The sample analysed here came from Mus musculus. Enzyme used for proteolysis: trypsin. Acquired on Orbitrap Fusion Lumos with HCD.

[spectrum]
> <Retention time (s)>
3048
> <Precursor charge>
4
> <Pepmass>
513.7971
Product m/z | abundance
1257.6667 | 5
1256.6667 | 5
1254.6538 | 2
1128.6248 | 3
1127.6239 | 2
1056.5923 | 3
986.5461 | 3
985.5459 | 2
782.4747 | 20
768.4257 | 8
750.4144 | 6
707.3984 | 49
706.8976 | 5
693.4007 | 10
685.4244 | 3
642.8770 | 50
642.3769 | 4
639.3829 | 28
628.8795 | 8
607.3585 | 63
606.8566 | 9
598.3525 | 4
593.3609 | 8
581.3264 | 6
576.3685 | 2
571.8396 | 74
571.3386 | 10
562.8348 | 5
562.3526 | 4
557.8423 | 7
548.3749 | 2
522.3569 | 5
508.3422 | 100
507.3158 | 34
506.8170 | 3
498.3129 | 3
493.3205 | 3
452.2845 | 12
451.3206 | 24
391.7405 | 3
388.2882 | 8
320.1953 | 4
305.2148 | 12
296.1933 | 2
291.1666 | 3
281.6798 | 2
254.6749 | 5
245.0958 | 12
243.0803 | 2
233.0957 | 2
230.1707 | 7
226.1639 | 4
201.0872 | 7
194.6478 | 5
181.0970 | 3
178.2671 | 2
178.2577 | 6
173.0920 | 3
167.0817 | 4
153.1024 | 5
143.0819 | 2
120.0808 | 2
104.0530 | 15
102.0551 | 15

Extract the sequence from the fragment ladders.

Charge 4+ and m/z 513.7971 put the neutral mass of the precursor at 2051.159 Da.

y series from the C-terminal end, starting value H2O + H+ (19.018):
y1 451.3206: +432.3028 = K(+304.21)
y2 508.3422: +57.0216 = G
y3 639.3829: +131.0407 = M
y4 768.4257: +129.0428 = E
The last y ion falls 1283.74 short of MH+, which corresponds to an unread stretch

b series, N-terminal end first, starting from the mass of a proton (1.007):
b1 452.2845: +451.2772 = F with the terminal +304.21
b2 581.3264: +129.0419 = E

Given the precursor mass, the b ion at 581.3264 and the y ion at 768.4257 break bonds that are 703.42 apart: an unread stretch

These steps get as far as [TMTpro]-FE(703.42 Da)EMGK[TMTpro], leaving the gaps open.

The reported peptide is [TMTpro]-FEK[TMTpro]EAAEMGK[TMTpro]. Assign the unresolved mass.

703.42 Da is K[TMTpro]EAA, whose residues add up to 703.419.
Total: 2051.154 Da calculated, 2051.159 Da from the precursor.

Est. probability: 0.99
Interpreted peaks: 102.0551 imm. E; 104.0530 imm. M; 120.0808 imm. F; 143.0819 AA internal; 173.0920 EA-CO internal; 201.0872 EA internal; 226.1639 y1^2; 254.6749 y2^2; 305.2148 tag ion; 320.1953 y3^2; 451.3206 y1; 452.2845 b1; 498.3129 b3-H2O^2; 507.3158 b3^2; 508.3422 y2; 562.3526 EK[TMTpro] internal; 562.8348 b4-H2O^2; 571.8396 b4^2; 581.3264 b2; 598.3525 b5-H2O^2; 607.3585 b5^2; 639.3829 y3; 642.8770 b6^2; 707.3984 b7^2; 750.4144 y4-H2O; 768.4257 y4